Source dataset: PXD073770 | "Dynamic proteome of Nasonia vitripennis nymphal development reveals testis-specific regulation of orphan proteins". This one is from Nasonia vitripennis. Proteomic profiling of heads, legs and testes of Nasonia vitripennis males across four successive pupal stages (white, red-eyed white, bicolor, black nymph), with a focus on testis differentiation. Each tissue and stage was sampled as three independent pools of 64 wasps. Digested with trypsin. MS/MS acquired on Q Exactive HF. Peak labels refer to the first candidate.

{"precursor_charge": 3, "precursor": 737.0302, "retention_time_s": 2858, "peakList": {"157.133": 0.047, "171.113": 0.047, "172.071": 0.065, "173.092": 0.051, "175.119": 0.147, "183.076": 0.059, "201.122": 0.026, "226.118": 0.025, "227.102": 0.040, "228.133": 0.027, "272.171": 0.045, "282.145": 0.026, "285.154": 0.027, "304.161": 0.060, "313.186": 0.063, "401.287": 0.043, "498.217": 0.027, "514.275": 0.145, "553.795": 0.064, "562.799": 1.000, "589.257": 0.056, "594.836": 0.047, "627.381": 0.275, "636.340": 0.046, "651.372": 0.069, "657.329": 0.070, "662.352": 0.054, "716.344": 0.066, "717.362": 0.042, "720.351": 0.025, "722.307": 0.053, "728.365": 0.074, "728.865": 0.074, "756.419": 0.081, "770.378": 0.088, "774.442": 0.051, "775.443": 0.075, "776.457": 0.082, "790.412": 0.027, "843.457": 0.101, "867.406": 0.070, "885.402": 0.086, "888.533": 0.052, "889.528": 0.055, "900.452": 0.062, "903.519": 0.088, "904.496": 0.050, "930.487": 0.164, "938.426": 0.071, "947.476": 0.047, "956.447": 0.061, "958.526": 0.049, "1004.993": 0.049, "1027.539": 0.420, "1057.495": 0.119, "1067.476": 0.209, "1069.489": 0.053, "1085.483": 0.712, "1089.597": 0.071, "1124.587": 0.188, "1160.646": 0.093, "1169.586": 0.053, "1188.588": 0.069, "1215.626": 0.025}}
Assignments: 175.119 is y1 +R, 401.287 is y3 +II, 627.381 is y5 +PE, 756.419 is y6 +E, 843.457 is y7 +S, 930.487 is y8 +S, 1027.539 is y9 +P, 514.275 is y9++, 1124.587 is y10 +P, 562.799 is y10++, 720.351 is y13++ +DAE, 947.476 is y17++, 1004.993 is y18++ +D, 770.378 is b7, 885.402 is b8 +D, 956.447 is b9 +A, 1085.483 is b10 +E, 553.795 is y10-H2O++, 183.076 is b2-H2O, 938.426 is b9-H2O, 1067.476 is b10-H2O, 173.092 is a2, 227.102 is int. EP, 282.145 is int. PPS, 498.217 is int. PPSSE
Plausible peptides:
1) EADGQLRDAEPPSSEPEIIR [0.99]
Calculated mass: 2208.0659 Da | Intensity explained: 65% | Backbone bonds with an ion: 13 of 19 | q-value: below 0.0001 | Protein match: Microtubule-actin cross-linking factor 1 (A0A7M7Q4I4) | Location: 6353-6372 | Species: Nasonia vitripennis